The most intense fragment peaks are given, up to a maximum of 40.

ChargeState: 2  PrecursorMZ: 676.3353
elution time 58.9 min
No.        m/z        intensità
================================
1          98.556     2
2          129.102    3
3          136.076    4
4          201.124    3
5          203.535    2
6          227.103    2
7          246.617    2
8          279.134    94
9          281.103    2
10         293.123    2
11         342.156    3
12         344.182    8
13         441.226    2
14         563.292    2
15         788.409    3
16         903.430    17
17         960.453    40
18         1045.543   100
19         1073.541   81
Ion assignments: 279.134 (y2 +PY) | 563.292 (b5) | 788.409 (b7 +PQ) | 903.430 (b8 +D) | 960.453 (b9 +G) | 1073.541 (b10 +I) | 1045.543 (a10) | 136.076 (imm. Y)
Interpretation: RVYGSPQDGIPY [very likely]
Modifications: none
Elemental formula: C61H90N16O19
Error: -0.6 ppm
Explained intensity: 92%
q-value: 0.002
Organism: Homo sapiens
Stretches of unproven order: R1-S5, P6-Q7, P11-Y12

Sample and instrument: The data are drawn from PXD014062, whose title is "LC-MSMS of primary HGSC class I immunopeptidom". Derived from Homo sapiens. Undigested sample; no protease applied. Which instrument? Q Exactive HF.